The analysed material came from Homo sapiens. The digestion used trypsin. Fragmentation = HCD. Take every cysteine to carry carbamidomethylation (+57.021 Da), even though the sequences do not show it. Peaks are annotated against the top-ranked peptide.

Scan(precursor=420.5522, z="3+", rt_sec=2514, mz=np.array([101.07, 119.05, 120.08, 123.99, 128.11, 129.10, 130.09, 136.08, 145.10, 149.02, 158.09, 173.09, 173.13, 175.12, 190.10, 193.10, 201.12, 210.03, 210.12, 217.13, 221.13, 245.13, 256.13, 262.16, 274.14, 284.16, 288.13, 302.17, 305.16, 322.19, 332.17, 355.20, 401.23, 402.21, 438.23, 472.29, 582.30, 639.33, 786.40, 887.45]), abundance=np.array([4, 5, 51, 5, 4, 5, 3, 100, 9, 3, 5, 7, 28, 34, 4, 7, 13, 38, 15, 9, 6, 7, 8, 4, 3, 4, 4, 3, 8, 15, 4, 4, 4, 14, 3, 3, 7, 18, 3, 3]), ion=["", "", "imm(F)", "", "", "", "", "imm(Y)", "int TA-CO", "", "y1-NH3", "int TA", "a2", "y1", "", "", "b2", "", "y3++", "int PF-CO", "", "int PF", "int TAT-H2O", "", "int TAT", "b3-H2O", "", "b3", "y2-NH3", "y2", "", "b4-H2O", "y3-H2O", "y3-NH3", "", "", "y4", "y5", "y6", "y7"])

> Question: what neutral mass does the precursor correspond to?
That works out to 1258.635 Da: (m/z − 1.00728) × 3.

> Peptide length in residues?
Number of residues: 11.

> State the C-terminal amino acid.
R = arginine.

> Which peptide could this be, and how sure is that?
TVTATFGYPFR [very strong]

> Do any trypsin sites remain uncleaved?
Zero missed sites.